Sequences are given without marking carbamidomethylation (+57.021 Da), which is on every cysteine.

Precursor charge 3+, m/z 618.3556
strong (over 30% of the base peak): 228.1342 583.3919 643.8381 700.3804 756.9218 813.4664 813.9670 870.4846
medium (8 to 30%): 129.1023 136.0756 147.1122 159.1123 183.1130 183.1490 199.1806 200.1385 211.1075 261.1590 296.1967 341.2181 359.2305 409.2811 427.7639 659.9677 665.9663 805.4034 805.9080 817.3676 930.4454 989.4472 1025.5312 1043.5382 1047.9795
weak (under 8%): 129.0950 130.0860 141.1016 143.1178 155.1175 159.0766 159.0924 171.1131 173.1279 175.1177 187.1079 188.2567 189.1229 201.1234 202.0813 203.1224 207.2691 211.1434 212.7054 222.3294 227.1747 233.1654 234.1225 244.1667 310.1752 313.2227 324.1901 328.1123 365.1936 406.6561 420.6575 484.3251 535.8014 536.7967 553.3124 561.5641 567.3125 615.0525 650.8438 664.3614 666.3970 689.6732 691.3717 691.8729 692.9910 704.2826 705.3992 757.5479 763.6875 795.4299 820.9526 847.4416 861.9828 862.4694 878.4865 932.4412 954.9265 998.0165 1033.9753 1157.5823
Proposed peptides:
  INIILSETDRDPLRVV | 0.99
PTMs: none; Formula: C81H141N23O26; Calculated mass: 1852.0418 Da; Precursor mass error: +1.7 ppm; Share of listed intensity explained: 58%; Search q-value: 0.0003; From protein: NIF3-like protein 1 (Nif3l1, Q9EQ80); Residues: 361-376; Observed mass: 1852.045 Da; Residues the ladder does not order: S6-E7, T8-D9, R10-D11, P12-V16
Explained peaks:
| m/z | ion |
|---|---|
| 173.1279 | int(LS-CO) |
| 183.1130 | int(LS-H2O) |
| 183.1490 | int(PL-CO) |
| 199.1806 | int(II-CO) |
| 200.1385 | a2 |
| 201.1234 | int(LS) |
| 211.1075 | b2-NH3 |
| 211.1434 | int(PL) |
| 227.1747 | int(II) |
| 228.1342 | b2 |
| 313.2227 | a3 |
| 324.1901 | b3-NH3 |
| 341.2181 | b3 |
| 427.7639 | y7++ |
| 535.8014 | y9++ |
| 583.3919 | y5 |
| 643.8381 | y11++ |
| 691.3717 | y12-H2O++ |
| 691.8729 | y12-NH3++ |
| 700.3804 | y12++ |
| 756.9218 | y13++ |
| 813.4664 | y14++ |
| 813.9670 | y14++ iso1 |
| 870.4846 | y15++ |

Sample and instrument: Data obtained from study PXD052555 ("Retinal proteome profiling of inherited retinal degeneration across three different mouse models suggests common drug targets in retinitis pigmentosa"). This one is from Mus musculus. Frozen retinas ground in liquid nitrogen, lysed in SDC buffer, reduced with TCEP, alkylated with chloroacetamide, digested with Lys-C and trypsin, desalted on C18; label-free DDA LC-MS/MS on Q Exactive, MaxQuant/MaxLFQ quantification. Sample conditions: material: retina; genotype: wild type; health: healthy; time: postnatal day 38; setting: dark rearing to postnatal day 28, then cyclic light rearing for 9 days; sex: female. Digestion was done with trypsin. For these measurements the instrument was Q Exactive and fragmentation was done by HCD.